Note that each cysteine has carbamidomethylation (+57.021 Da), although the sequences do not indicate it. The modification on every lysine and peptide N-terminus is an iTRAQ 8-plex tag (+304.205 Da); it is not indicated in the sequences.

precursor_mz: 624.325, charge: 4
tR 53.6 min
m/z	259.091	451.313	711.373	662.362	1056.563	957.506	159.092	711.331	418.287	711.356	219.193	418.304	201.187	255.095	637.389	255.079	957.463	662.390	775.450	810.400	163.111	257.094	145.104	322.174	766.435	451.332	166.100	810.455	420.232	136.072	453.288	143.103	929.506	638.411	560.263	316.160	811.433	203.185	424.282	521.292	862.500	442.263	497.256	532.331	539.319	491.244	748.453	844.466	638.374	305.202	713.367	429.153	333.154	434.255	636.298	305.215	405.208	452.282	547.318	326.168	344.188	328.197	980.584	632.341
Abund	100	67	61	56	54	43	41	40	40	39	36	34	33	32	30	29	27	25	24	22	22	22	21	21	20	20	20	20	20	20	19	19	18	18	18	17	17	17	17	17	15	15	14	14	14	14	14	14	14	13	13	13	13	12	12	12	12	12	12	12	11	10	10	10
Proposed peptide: FSGDVFVLDTETLEWK
Est. probability: 99%
Modified residues: only the fixed ones
Explained intensity: 30%
Precursor neutral mass: 2493.271 Da
Residues whose order the peaks leave open: G3-D4, V5-F6, L8-E11, T12-L13
Assigned peaks:
m/z 159.09: imm. W
m/z 424.28: a1
m/z 451.31: y1
m/z 452.28: b1
m/z 521.29: b2-H2O
m/z 539.32: b2
m/z 637.39: y2
m/z 711.36: b4
m/z 711.37: y9-NH3²⁺
m/z 766.44: y3
m/z 862.50: y4-NH3
m/z 929.51: a6
m/z 957.51: b6
m/z 980.58: y5
m/z 1056.56: b7

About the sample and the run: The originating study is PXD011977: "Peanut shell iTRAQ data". The sample under study is from Arachis hypogaea. Sample conditions: run type: fraction series; material: shell; extract: high-pH reversed-phase peptide fraction; itraq channels: mixed treatment conditions. The digesting enzyme was trypsin. Measured on TripleTOF 5600.